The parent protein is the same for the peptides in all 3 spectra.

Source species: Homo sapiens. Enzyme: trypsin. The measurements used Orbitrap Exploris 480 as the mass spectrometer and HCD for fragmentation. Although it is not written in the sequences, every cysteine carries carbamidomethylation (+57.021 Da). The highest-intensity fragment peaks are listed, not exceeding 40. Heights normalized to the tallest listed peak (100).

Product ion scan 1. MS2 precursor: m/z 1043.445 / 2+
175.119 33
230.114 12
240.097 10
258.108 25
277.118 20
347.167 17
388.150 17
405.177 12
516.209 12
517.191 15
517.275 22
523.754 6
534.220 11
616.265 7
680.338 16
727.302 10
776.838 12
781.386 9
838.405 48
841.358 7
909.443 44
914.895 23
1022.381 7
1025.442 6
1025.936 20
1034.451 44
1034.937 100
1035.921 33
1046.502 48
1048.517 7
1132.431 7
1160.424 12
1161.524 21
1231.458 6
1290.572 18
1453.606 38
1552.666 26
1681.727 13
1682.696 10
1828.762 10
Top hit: QEFEVM(+31.99)EDHAGTYGLGDR - 0.90
What each peak is:
* 175.119 = y1+
* 347.167 = y3+
* 517.275 = y5+
* 680.338 = y6+
* 781.386 = y7+
* 838.405 = y8+
* 909.443 = y9+
* 1046.502 = y10+
* 523.754 = y10++
* 1161.524 = y11+
* 1290.572 = y12+
* 1453.606 = y13+
* 727.302 = y13++
* 1552.666 = y14+
* 776.838 = y14++
* 1681.727 = y15+
* 841.358 = y15++
* 914.895 = y16++
* 258.108 = b2+
* 405.177 = b3+
* 534.220 = b4+
* 240.097 = b2-H2O+
* 388.150 = b3-NH3+
* 516.209 = b4-H2O+
* 517.191 = b4-NH3+
* 616.265 = b5-NH3+
* 1022.381 = b8-H2O+
* 1160.424 = b9-NH3+
* 1231.458 = b10-NH3+
* 230.114 = a2+
* 1034.937 = parent-NH3++
* 277.118 = int(EF)

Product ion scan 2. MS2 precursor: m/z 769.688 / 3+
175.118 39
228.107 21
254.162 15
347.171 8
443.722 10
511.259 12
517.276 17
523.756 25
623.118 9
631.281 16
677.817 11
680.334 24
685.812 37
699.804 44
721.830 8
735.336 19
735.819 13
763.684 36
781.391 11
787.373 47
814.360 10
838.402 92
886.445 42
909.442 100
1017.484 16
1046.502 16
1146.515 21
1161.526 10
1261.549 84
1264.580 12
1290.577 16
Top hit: PRQEFEVMEDHAGTYGLGDR - 0.99
What each peak is:
* 175.118 = y1+
* 347.171 = y3+
* 517.276 = y5+
* 680.334 = y6+
* 781.391 = y7+
* 838.402 = y8+
* 909.442 = y9+
* 1046.502 = y10+
* 523.756 = y10++
* 1161.526 = y11+
* 1290.577 = y12+
* 254.162 = b2+
* 511.259 = b4+
* 787.373 = b6+
* 886.445 = b7+
* 443.722 = b7++
* 1017.484 = b8+
* 1146.515 = b9+
* 1261.549 = b10+
* 631.281 = b10++
* 699.804 = b11++
* 735.336 = b12++
* 814.360 = b14++
* 763.684 = parent-H2O+++

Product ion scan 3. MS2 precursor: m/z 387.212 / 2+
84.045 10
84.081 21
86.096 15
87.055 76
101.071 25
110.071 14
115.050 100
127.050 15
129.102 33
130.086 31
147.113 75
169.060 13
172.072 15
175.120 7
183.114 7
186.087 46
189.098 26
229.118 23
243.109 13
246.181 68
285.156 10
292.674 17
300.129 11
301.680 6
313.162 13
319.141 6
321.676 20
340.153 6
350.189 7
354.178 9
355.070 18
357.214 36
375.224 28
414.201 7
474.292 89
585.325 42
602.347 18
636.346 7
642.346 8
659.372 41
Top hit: GGGQVEVK - 0.99
What each peak is:
* 147.113 = y1+
* 246.181 = y2+
* 375.224 = y3+
* 474.292 = y4+
* 602.347 = y5+
* 301.680 = y5++
* 659.372 = y6+
* 115.050 = b2+
* 172.072 = b3+
* 300.129 = b4+
* 129.102 = y1-H2O+
* 130.086 = y1-NH3+
* 357.214 = y3-H2O+
* 585.325 = y5-NH3+
* 292.674 = y5-H2O++
* 642.346 = y6-NH3+
* 321.676 = y6-NH3++
* 350.189 = y7-NH3++
* 87.055 = a2+
* 186.087 = int(GQ)
* 229.118 = int(VE)
* 243.109 = int(GGQ)
* 285.156 = int(GQV)
* 414.201 = int(GQVE)
* 84.045 = E-H2O immonium
* 84.081 = K-NH3 immonium
* 101.071 = Q immonium

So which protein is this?
Microtubule-associated protein tau (MAPT, P10636).

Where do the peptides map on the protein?
PRQEFEVMEDHAGTYGLGDR (4-23), QEFEVMEDHAGTYGLGDR (6-23), GGGQVEVK (650-657).

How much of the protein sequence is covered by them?
Residue count: 28 covered of 758 total (4%).